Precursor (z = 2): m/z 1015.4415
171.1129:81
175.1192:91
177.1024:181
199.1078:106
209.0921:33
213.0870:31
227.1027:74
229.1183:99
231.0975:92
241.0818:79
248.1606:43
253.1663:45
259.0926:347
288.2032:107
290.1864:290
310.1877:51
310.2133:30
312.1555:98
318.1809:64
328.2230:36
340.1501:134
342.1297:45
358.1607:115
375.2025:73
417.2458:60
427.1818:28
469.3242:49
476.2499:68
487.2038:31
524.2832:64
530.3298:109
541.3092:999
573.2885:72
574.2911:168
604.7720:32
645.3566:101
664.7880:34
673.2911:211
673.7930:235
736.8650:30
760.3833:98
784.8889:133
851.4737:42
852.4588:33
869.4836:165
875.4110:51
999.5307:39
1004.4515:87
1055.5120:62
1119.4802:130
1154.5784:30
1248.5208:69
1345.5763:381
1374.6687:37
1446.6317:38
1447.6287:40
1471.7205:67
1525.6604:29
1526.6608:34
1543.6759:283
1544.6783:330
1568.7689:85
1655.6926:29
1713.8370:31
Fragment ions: 175.1192 [y1 +R] | 288.2032 [y2 +L] | 417.2458 [y3 +E] | 530.3298 [y4 +I] | 645.3566 [y5 +D] | 760.3833 [y6 +D] | 875.4110 [y7 +D] | 1004.4515 [y8 +E] | 1119.4802 [y9 +D] | 1248.5208 [y10 +E] | 1345.5763 [y11 +P] | 673.2911 [y11 2+] | 1446.6317 [y12 +T] | 1543.6759 [y13 +P] | 259.0926 [b2 +EQ[+0.9840]] | 358.1607 [b3 +V] | 487.2038 [b4 +E] | 1525.6604 [y13-H2O] | 1526.6608 [y13-NH3] | 1655.6926 [y14-NH3] | 241.0818 [b2-H2O] | 340.1501 [b3-H2O] | 231.0975 [a2] | 342.1297 [internal PED] | 673.7930 [y11 2+ 13C] | 1447.6287 [y12 13C] | 1544.6783 [y13 13C]
Ranking:
1. EQ[+0.9840]VEPTPEDEDDDIELR, near certain, 99%
Modifications: deamidation on Q2 | Elemental formula: C83H128N20O39 | Precursor error: +1.8 ppm | Matched intensity: 48% | Bonds covered: 15 of 16 | Protein match: Retrotransposon-derived protein PEG10 (PEG10, Q86TG7) | Location: 46-62 | Species: Homo sapiens | Residues whose order the peaks leave open: E1-Q2

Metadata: The biological source of the sample is Homo sapiens. Experimental condition: clinical group: histologically normal; time: fetal; material: placenta; extract: basic reversed-phase peptide fractionation; method: basic reversed-phase fractionation, LTQ Orbitrap Elite; fraction: 23. The proteins had been digested by trypsin. MS/MS fragmentation: HCD.